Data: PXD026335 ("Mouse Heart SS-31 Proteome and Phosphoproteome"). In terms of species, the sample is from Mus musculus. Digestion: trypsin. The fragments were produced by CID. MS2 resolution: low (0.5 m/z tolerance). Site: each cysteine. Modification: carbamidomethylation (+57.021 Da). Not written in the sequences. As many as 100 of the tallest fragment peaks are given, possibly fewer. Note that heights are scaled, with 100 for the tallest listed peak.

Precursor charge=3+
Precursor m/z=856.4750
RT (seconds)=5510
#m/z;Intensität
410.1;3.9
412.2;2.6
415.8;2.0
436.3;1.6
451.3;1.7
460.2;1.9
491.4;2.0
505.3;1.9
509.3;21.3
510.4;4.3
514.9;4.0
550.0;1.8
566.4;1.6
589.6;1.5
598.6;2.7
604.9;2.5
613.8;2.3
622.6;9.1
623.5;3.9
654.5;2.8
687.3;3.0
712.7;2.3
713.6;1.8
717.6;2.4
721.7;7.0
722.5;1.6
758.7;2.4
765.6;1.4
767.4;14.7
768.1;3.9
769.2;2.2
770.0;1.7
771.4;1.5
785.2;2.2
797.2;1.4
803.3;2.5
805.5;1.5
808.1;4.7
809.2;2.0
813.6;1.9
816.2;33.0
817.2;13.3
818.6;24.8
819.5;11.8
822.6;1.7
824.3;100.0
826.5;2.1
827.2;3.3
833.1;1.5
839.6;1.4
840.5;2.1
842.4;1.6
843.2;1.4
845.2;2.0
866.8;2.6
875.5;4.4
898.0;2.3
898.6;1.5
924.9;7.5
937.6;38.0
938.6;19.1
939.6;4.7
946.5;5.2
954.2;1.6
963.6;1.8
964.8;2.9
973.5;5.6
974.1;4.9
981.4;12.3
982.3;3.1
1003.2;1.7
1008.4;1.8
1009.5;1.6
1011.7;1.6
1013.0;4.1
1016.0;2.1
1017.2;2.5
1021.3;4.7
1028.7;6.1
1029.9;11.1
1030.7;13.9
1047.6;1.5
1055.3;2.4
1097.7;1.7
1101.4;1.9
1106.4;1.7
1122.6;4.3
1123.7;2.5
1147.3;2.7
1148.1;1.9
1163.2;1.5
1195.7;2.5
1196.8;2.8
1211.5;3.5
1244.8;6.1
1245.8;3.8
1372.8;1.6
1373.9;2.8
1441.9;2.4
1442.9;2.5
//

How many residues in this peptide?
A total of 23 residues.

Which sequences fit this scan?
RPIPISTTAPPIQS[+79.9663]PLPVIPHQK
Conf.: 99%
Other candidates: none found

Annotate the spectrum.
y3 = 412.2, y4 = 509.3, y5 = 622.6, y7 = 818.6, y9 = 1028.7, y9(2+) = 514.9, y10 = 1195.7, y14(2+) = 816.2, b9 = 937.6, b12 = 1244.8, b21(2+) = 1147.3, y4-H2O = 491.4, y10-H3PO4 = 1097.7, b14-H3PO4 = 1441.9, b16-H3PO4(2+) = 826.5, b19-H3PO4(2+) = 981.4, b20-H3PO4(2+) = 1029.9, y13(2+) or y14-H3PO4(2+) = 767.4, parent-H3PO4(3+) = 824.3, y4+i = 510.4, y5+i = 623.5, y7+i = 819.5, b9+i = 938.6, b12+i = 1245.8, b14-H3PO4+i = 1442.9

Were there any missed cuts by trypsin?
There are none.

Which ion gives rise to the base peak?
m/z 824.3 represents parent-H3PO4(3+), namely the whole peptide after loss of phosphoric acid.